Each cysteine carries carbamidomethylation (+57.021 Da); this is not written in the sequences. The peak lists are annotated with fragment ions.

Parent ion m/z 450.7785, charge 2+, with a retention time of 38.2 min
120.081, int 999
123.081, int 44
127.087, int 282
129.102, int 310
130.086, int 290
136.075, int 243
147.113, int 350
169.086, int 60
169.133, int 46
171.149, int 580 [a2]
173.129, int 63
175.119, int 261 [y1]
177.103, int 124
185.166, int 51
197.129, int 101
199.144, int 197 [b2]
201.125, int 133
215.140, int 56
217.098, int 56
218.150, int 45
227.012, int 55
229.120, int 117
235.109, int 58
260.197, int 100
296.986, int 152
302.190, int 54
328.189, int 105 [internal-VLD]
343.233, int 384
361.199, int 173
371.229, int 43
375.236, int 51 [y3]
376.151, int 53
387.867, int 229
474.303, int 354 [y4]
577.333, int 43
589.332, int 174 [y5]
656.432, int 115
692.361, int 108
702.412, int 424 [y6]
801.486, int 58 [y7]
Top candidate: VVLDVVTR (secure)
Modified residues: none
Theoretical neutral mass: 899.5440 Da
Explained intensity: 31%
Bonds covered: 6 of 7
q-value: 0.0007
Protein match: Glycoside hydrolase family 5 domain-containing protein (PHATRDRAFT_1372, B7GA46)
Location: 158-165
Taxon: Phaeodactylum tricornutum
Measured neutral mass: 899.542 Da

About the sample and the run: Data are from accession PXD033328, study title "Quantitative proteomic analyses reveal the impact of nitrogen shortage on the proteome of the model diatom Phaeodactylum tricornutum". Species sampled: Phaeodactylum tricornutum. The digest was prepared with trypsin. Acquired on Q Exactive HF with HCD.